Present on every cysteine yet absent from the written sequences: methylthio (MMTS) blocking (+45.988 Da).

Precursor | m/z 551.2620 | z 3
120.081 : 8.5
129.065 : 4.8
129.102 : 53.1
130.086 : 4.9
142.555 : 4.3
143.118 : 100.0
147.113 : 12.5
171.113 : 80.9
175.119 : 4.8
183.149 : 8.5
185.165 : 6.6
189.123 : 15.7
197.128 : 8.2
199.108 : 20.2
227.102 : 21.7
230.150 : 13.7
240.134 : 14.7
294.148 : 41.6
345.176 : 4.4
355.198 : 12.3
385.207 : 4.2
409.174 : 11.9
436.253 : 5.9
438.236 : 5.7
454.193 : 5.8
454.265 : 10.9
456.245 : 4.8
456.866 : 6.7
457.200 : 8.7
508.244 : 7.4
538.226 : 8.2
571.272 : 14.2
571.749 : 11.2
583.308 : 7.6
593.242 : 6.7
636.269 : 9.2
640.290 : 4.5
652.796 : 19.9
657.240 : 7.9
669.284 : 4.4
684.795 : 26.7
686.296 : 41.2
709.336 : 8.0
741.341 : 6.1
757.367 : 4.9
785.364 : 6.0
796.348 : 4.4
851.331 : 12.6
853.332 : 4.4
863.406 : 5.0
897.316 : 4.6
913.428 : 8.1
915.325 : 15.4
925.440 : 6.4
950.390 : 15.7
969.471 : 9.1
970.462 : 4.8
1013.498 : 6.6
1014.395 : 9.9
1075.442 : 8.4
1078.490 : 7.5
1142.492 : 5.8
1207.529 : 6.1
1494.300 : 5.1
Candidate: AVLPEKVEECVDM[Oxidation]K, 0.99
Monoisotopic mass: 1650.7667 Da
Precursor mass error: -1.5 ppm
Explained intensity: 70%
Backbone bonds with an ion: 11 of 13
Taxon: Marchantia polymorpha
Observed mass: 1650.764 Da
Order not shown by the fragments: A1-V2
Fragment ions: y1-H2O at 129.102, y1-NH3 at 130.086, a2 at 143.118, y1 at 147.113, b2 at 171.113, internal-PE-CO at 199.108, internal-PE at 227.102, y2-CH4SO at 230.150, y2 at 294.148, y3-CH4SO at 345.176, internal-PEK at 355.198, y3 at 409.174, internal-PEKV at 454.265, y11^3+ at 456.866, y11^3+ 13C at 457.200, y4 at 508.244, y9^2+ at 571.749, internal-PEKVE at 583.308, y5-CH4SO at 593.242, y10^2+ at 636.269, y11-CH4SO^2+ at 652.796, y5 at 657.240, y11^2+ at 684.795, y12-CH4SO^2+ at 709.336, y12^2+ at 741.341, y7-CH4SO at 851.331, y7-H2O at 897.316, y7 at 915.325, y8-CH4SO at 950.390, y8 at 1014.395, y9-CH4SO at 1078.490, y9 at 1142.492, y10-CH4SO at 1207.529

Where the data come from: The analysed material came from Marchantia polymorpha. The digesting enzyme was trypsin. The fragmentation method was HCD, and the measurements were made on Orbitrap Exploris 480.